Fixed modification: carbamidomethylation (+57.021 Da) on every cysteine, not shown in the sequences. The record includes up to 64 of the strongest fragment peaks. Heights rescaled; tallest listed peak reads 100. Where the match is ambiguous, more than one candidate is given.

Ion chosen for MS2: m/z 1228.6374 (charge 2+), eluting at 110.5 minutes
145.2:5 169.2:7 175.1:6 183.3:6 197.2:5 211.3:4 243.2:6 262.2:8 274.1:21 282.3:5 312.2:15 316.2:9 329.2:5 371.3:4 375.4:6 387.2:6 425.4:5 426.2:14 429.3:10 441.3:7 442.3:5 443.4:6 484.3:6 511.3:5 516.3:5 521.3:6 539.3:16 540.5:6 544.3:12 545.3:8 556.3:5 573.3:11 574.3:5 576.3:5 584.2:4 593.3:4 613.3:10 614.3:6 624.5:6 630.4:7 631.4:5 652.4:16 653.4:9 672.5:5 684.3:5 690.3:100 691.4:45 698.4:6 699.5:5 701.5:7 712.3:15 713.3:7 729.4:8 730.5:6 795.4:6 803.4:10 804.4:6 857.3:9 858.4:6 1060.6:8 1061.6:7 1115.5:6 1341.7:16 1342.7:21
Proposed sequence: SGELPVDNFGVPLAGSLIPW(+31.99)IDK - 90%
Molecular formula: C113H174N26O35; Theoretical neutral mass: 2455.2635 Da; Error: -1.3 ppm; Matched intensity: 43%; Bonds covered: 12 of 22; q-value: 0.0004; Residues whose order the peaks leave open: S1-G2, V6-D7, N8-V11, P12-A14, G15-L17, D22-K23
Peak assignments: 262.2 y2 | 375.4 y3 | 593.3 y4 | 690.3 y5 | 803.4 y6 | 1060.6 y9 | 1341.7 y12 | 145.2 b2 | 274.1 b3 | 387.2 b4 | 484.3 b5 | 698.4 b7 | 1115.5 b11 | 576.3 y4-NH3 | 795.4 b8-NH3 | 691.4 y5 isotope | 804.4 y6 isotope | 1061.6 y9 isotope

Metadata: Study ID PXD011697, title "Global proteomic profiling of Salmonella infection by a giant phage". The material is from Salmonella phage SPN3US. Sample conditions: material: cells; medium: M9CA medium with glucose. Proteolysis was carried out with trypsin. Tandem mass spectra were obtained on Orbitrap Fusion Lumos. The fragment scans are low resolution (about ±0.5 m/z).